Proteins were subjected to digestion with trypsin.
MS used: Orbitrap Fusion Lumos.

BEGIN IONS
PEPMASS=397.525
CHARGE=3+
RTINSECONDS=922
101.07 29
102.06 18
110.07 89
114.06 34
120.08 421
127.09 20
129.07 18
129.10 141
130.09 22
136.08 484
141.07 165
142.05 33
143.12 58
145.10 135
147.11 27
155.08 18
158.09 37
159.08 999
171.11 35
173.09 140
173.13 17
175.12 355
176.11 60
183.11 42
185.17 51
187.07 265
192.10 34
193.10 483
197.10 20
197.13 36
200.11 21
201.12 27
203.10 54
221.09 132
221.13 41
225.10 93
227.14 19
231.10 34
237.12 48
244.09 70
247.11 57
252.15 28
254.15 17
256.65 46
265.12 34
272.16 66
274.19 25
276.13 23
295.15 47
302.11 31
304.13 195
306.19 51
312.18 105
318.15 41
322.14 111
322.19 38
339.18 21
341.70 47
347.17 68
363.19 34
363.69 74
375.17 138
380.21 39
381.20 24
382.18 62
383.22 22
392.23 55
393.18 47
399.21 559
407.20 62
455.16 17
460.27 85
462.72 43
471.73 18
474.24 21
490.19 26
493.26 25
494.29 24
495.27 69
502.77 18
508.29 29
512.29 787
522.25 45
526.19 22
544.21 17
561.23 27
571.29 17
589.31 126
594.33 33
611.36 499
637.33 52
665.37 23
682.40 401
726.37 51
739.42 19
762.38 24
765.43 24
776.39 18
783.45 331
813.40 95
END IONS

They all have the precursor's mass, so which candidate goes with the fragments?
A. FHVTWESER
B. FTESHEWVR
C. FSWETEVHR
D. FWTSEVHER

B, i.e. FTESHEWVR. Matched b and y ions per candidate: 2 for A, 10 for B, 3 for C and 2 for D.

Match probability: 0.99
Ion assignments: immonium E at 102.06, immonium H at 110.07, immonium F at 120.08, y1-NH3 at 158.09, y1 at 175.12, a2 at 221.13, y2 at 274.19, y5++ at 363.69, y6++ at 407.20, y3 at 460.27, y7-H2O++ at 462.72, y7++ at 471.73, y8++ at 522.25, y4-H2O at 571.29, y4 at 589.31, y5 at 726.37, y6 at 813.40
Probable second peptide in the scan: DAGYTAVISHR [z=3] - b2 at 187.07, b3 at 244.09, y2 at 312.18, y3 at 399.21, y4 at 512.29, y5 at 611.36, y6 at 682.40, y7 at 783.45